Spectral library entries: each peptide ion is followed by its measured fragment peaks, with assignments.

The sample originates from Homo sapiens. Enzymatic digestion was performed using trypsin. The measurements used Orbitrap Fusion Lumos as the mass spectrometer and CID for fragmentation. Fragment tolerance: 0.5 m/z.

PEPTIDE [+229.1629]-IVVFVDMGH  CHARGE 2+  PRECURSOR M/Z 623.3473
213.08	113	y2
230.14	70	y4 2+
268.63	37	?
325.24	97	?
343.29	80	b1
344.13	311	y3
376.29	173	?
398.49	58	?
442.30	96	b2
459.18	135	y4
494.96	37	?
505.33	80	?
536.35	464	?
537.36	52	?
541.40	128	b3
543.99	136	?
545.90	81	?
558.32	53	y5
563.07	201	?
563.98	42	?
587.04	48	?
591.44	69	?
595.55	88	?
596.44	58	?
597.08	307	?
600.40	220	?
603.40	38	?
605.36	84	?
606.65	52	?
608.06	71	?
610.39	112	?
611.51	37	?
612.51	36	?
614.43	408	precursor-H2O 2+
641.99	104	?
649.39	84	?
667.00	200	?
675.63	41	?
676.42	56	?
688.56	217	b4
705.36	62	y6
741.81	306	?
746.89	49	?
751.37	44	?
787.59	237	b5
788.55	44	b5 isotope
789.31	47	?
796.59	57	?
801.13	36	?
804.51	59	y7
815.52	170	?
822.23	79	?
843.98	142	?
848.51	48	?
902.62	999	b6
903.47	154	y8
1016.61	48	b7-NH3
1033.63	366	b7
1072.49	113	?
1088.67	40	?
1090.65	919	b8
1091.74	74	b8 isotope
1219.59	92	?
1220.59	38	?
P(correct): 99%

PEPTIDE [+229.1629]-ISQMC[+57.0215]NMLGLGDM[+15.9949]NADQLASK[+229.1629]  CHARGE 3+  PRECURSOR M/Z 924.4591
376.27	206	y1
463.35	391	y2
473.20	230	?
474.21	227	?
534.41	387	y3
547.89	152	b7 2+
558.41	71	b3
586.39	53	?
604.36	82	?
632.89	157	b9 2+
647.51	186	y4
689.49	119	b4 or b10 2+
697.96	121	y11 2+
723.89	156	?
727.33	61	?
728.42	56	?
734.54	58	?
748.44	57	?
754.62	74	y12 2+
759.57	57	?
774.32	79	?
775.59	122	y5
783.05	378	y13 2+
839.57	108	y14 2+
840.40	75	?
861.53	58	?
890.63	244	y6
892.63	205	?
894.19	55	?
896.92	105	?
897.66	100	?
903.12	100	?
906.74	142	?
912.84	117	?
915.49	60	?
932.45	68	b15-H2O 2+
941.47	199	b15 2+
961.62	76	y7
963.56	93	b6
1007.61	78	?
1008.56	93	?
1031.50	61	?
1054.54	56	?
1063.00	118	b17 2+
1075.72	71	y8
1094.57	185	b7
1102.52	87	?
1110.78	202	b18-H2O 2+
1119.69	999	b18 2+
1120.76	111	?
1121.72	94	?
1146.23	113	b19-H2O 2+
1155.15	380	b19 2+
1189.73	77	?
1198.69	71	b20 2+
1207.65	604	b8
1208.62	111	b8 isotope
1264.72	131	b9
1371.72	55	?
1377.78	470	b10
1378.70	81	b10 isotope
1394.71	185	y11
1434.76	71	b11
1564.84	61	y13
P(correct): 99%